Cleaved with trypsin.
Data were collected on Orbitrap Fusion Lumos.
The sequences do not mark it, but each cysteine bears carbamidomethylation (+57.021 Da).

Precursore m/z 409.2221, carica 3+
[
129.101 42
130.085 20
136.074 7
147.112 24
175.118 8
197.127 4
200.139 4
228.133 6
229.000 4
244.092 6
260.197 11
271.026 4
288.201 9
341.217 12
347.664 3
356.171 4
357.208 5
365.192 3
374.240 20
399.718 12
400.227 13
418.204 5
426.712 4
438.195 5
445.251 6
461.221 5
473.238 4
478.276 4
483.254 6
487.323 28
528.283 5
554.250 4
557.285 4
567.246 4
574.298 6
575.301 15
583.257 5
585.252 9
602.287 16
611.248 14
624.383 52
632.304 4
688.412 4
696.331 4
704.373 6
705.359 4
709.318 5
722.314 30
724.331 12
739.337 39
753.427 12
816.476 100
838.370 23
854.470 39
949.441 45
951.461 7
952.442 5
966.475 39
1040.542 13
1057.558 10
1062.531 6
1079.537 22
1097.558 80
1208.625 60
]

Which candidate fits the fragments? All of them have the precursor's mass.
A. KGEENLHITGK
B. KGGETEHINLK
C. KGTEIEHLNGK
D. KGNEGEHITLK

KGGETEHINLK, option B.

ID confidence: 99%
What each peak is: 129.101 is y1-H2O | 130.085 is y1-NH3 | 147.112 is y1 | 200.139 is internal IN-CO | 228.133 is internal IN | 244.092 is internal GGE | 260.197 is y2 | 341.217 is internal INL | 357.208 is y3-NH3 | 365.192 is internal HIN | 374.240 is y3 | 418.204 is b8-NH3²⁺ | 426.712 is b8²⁺ | 473.238 is b5 | 478.276 is internal HINL | 483.254 is y8-H2O²⁺ | 487.323 is y4 | 585.252 is b6-NH3 | 602.287 is b6 | 624.383 is y5 | 722.314 is b7-NH3 | 739.337 is b7 | 753.427 is y6 | 854.470 is y7 | 949.441 is b9-NH3 | 966.475 is b9 | 1040.542 is y9 | 1062.531 is b10-NH3 | 1079.537 is b10 | 1097.558 is y10